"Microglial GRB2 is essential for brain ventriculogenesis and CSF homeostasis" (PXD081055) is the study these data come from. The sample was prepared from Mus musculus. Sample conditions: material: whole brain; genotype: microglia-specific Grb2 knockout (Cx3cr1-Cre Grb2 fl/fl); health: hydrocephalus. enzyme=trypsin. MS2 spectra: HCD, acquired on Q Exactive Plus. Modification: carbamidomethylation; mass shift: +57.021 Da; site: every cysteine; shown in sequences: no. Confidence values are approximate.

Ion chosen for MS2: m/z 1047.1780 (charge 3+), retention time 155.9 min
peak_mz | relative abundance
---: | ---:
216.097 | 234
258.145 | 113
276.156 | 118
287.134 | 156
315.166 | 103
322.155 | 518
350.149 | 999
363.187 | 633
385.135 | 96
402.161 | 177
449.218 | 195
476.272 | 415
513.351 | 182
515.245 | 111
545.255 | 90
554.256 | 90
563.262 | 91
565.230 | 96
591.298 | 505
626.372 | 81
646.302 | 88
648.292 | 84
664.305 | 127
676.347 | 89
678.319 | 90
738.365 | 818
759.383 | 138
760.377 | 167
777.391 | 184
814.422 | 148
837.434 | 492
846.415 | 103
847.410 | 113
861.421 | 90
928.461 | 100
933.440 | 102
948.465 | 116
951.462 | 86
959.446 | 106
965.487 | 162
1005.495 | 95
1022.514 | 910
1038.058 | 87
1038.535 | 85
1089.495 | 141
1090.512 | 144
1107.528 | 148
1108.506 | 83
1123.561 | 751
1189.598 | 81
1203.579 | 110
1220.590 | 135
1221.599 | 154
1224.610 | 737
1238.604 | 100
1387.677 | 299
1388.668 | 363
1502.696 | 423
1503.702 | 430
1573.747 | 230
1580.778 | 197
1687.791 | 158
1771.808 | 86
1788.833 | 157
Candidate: YWVNTLSSSSLLTNADYTTGQVFDLSEK
Reliability: secure, 99%
Other possibilities: none
PTMs: none; Monoisotopic mass: 3138.5033 Da; Bond coverage: 22 of 27; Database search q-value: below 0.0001; Species: Mus musculus; Neutral mass: 3138.512 Da; Order not fixed by the main ion series: Y1-W2, S9-L11, E27-K28
Matched peaks: b2 at 350.15; y9 at 1022.51; y6 at 738.37; y10 at 1123.56; y11 at 1224.61; y3 at 363.19; a2 at 322.16; y5 at 591.30; y7 at 837.43; y13 13C at 1503.70; y13 at 1502.70; y4 at 476.27; y12 at 1387.68; NT internal at 216.10; y14 at 1573.75; b3 at 449.22; b6 at 777.39; TNAD internal at 402.16; y8 at 965.49; y15 at 1687.79; y16 at 1788.83; TNA internal at 287.13; b11-H2O 13C at 1221.60; b6-H2O at 759.38; b11-H2O at 1220.59; b5 at 664.31; y2 at 276.16; y8-NH3 at 948.47; y2-H2O at 258.15; b7-H2O at 846.42; VNT internal at 315.17; b8-H2O at 933.44; b11 at 1238.60; y9-NH3 at 1005.50; b4 at 563.26; b4-H2O at 545.26; b5-H2O at 646.30; b8 at 951.46; y16-NH3 at 1771.81; b10-NH3 at 1108.51